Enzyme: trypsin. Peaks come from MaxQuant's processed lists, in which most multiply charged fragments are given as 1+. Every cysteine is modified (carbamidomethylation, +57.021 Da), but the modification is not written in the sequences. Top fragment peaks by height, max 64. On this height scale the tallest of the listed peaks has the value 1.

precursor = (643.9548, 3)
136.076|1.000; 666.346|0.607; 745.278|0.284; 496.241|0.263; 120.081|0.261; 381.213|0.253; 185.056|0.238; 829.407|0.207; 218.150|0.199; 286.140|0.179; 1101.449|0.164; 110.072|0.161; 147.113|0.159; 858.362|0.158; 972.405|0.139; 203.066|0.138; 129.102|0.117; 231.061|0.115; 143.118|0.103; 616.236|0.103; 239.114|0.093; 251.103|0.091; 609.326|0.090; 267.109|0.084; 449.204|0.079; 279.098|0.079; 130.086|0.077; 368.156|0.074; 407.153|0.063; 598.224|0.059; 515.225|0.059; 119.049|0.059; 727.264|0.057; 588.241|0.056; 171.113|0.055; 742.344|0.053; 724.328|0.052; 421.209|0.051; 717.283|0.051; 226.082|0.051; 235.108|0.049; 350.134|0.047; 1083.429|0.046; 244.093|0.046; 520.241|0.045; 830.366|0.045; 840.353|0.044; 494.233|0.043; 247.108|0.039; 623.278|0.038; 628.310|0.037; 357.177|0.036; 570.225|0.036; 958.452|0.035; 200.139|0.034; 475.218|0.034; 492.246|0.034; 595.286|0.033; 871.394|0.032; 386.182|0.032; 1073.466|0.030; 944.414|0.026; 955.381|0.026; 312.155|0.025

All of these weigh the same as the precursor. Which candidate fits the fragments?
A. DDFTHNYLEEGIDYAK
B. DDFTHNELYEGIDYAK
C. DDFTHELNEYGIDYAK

C, namely DDFTHELNEYGIDYAK. Series b and y, matched ions: 8 for A, 10 for B and 14 for C.

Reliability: 99%
Fragment matches: 110.07 immonium H | 120.08 immonium F | 129.10 y1-18 | 130.09 y1-17 | 136.08 immonium Y | 143.12 internal-GI-28 | 147.11 y1 | 171.11 internal-GI | 200.14 y2-18 | 203.07 a2 | 218.15 y2 | 226.08 internal-NE-18 | 231.06 b2 | 235.11 internal-YA | 239.11 internal-TH | 244.09 internal-NE | 251.10 internal-DY-28 | 267.11 internal-HE | 279.10 internal-DY | 286.14 internal-GID | 350.13 a3 | 357.18 internal-ELN | 368.16 internal-THE | 381.21 y3 | 386.18 internal-FTH | 407.15 internal-NEY | 449.20 internal-YGID | 494.23 internal-HELN | 496.24 y4 | 515.23 internal-FTHE | 520.24 internal-LNEY | 588.24 a5 | 598.22 b5-18 | 609.33 y5 | 616.24 b5 | 666.35 y6 | 717.28 a6 | 727.26 b6-18 | 745.28 b6 | 829.41 y7 | 830.37 a7 | 840.35 b7-18 | 858.36 b7 | 944.41 a8 | 955.38 b8-17 | 958.45 y8 | 972.41 b8 | 1083.43 b9-18 | 1101.45 b9